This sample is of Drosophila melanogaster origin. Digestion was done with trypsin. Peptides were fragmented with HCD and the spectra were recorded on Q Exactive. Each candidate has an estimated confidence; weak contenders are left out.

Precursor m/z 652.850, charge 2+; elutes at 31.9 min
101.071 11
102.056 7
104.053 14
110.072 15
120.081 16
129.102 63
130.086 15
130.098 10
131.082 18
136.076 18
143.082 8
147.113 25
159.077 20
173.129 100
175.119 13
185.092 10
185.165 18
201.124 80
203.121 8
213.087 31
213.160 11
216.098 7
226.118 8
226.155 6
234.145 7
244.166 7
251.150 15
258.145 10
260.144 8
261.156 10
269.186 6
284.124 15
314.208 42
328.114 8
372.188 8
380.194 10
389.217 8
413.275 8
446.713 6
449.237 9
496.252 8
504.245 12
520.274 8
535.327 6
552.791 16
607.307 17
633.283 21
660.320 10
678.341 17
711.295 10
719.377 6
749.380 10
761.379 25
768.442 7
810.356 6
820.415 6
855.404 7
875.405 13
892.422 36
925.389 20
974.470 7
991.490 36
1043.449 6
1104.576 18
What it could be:
1) SIIVMKEDQNK [very strong]
Modifications: none
Calculated monoisotopic mass: 1303.6806 Da
Matched intensity: 60%
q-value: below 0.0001
Neutral mass: 1303.685 Da
Stretches of unproven order: S1-I2
What each peak is: {"y1": 147.113, "y2": 261.156, "y3": 389.217, "y4": 504.245, "y5": 633.283, "y6": 761.379, "y7": 892.422, "y7++": 446.713, "y8": 991.490, "y8++": 496.252, "y9": 1104.576, "y9++": 552.791, "b2": 201.124, "b3": 314.208, "b4": 413.275, "y1-H2O": 129.102, "y1-NH3": 130.086, "y3-NH3": 372.188, "y8-NH3": 974.470, "a2": 173.129, "internal-IV-CO": 185.165, "internal-IV": 213.160, "internal-KE": 258.145, "internal-MK": 260.144, "immonium Q": 101.071, "immonium E": 102.056, "immonium M": 104.053}